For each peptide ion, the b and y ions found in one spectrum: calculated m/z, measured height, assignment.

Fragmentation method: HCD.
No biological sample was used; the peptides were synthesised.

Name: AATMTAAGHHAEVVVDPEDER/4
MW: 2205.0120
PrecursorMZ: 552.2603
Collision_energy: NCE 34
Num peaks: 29
143.081 116 b2
175.119 290 y1
244.129 209 b3
304.162 635 y2
323.146 634 y5^2
375.170 23 b4
380.659 44 y6^2
419.188 270 y3
475.219 19 b10^2
476.217 32 b5
510.738 33 b11^2
511.243 22 y13^3
548.231 282 y4
575.259 455 b12^2
611.290 70 y17^3
624.793 360 b13^2
645.284 999 y5
674.327 83 b14^2
723.862 18 b15^2
760.311 169 y6
781.375 55 b16^2
812.372 17 b9
859.379 69 y7
949.431 24 b10
958.448 25 y8
1020.468 14 b11
1149.511 54 b12
1248.579 37 b13
1347.647 21 b14

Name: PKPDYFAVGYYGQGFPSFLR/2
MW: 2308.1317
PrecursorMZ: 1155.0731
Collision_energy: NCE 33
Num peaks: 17
175.119 290 y1
226.155 294 b2
288.203 80 y2
438.235 52 b4
619.356 277 y5
651.314 64 b11^2
766.425 70 y6
823.446 124 y7
951.505 94 y8
1008.526 305 y9
1171.589 322 y10
1334.653 184 y11
1391.674 999 y12
1490.743 363 y13
1561.780 368 y14
1708.848 146 y15
1871.911 130 y16

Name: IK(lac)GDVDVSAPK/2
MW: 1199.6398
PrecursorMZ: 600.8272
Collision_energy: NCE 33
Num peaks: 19
147.113 93 y1
244.166 472 y2
251.155 5 y5^2
314.207 219 b2
315.203 105 y3
371.229 49 b3
400.213 14 b7^2
402.235 158 y4
486.256 34 b4
501.303 138 y5
544.285 213 y10^2
585.324 14 b5
616.330 83 y6
700.351 35 b6
715.398 133 y7
799.420 12 b7
830.425 97 y8
887.447 999 y9
1087.563 265 y10

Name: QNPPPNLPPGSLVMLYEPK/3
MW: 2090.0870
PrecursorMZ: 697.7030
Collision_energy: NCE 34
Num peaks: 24
147.113 259 y1
187.108 29 y3^2
243.109 131 b2
244.166 999 y2
325.181 96 y5^2
340.162 126 b3
373.208 77 y3
437.214 126 b4
534.267 67 b5
536.271 130 y4
617.331 138 y11^2
648.310 513 b6
649.356 105 y5
665.857 790 y12^2
761.394 449 b7
780.396 280 y6
858.447 42 b8
876.474 62 y16^2
879.464 215 y7
992.549 52 y8
1079.581 78 y9
1136.602 158 y10
1233.655 738 y11
1330.708 228 y12

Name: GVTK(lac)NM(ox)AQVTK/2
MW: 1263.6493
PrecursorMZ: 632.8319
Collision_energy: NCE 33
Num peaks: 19
147.113 290 y1
157.097 318 b2
248.160 518 y2
258.145 165 b3
347.229 279 y3
458.261 92 b4
475.287 148 y4
504.263 207 y8^2
546.325 218 y5
554.787 256 y9^2
693.360 202 y6
719.339 14 b6
790.376 103 b7
807.403 999 y7
918.435 13 b8
1007.519 262 y8
1017.503 21 b9
1108.567 367 y9
1118.551 19 b10

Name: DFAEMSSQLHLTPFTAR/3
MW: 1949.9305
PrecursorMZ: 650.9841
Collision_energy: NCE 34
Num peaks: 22
175.119 624 y1
246.156 75 y2
263.103 950 b2
334.140 250 b3
347.204 63 y3
463.182 83 b4
471.761 198 y8^2
528.303 75 y9^2
591.325 639 y5
592.333 180 y10^2
635.849 130 y11^2
679.365 271 y12^2
692.373 627 y6
744.885 339 y13^2
805.457 794 y7
809.406 193 y14^2
844.925 385 y15^2
942.516 999 y8
1055.600 365 y9
1183.658 53 y10
1270.690 80 y11
1357.722 76 y12

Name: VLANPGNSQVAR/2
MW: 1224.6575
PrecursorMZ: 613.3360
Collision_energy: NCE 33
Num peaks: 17
175.119 48 y1
213.160 358 b2
246.156 34 y2
284.197 123 b3
345.224 25 y3
398.240 43 b4
414.720 444 y8^2
471.741 42 y9^2
473.283 28 y4
560.315 56 y5
666.357 17 b7
674.358 67 y6
731.379 134 y7
828.432 999 y8
942.475 228 y9
1013.512 397 y10
1126.596 22 y11

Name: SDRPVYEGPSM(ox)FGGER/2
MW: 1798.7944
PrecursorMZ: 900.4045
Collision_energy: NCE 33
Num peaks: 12
175.119 931 y1
203.066 74 b2
359.167 999 b3
555.289 102 b5
565.273 84 y5
718.352 109 b6
799.375 371 y14^2
847.394 520 b7
904.416 121 b8
953.415 138 y9
1245.521 130 y11
1441.642 322 y13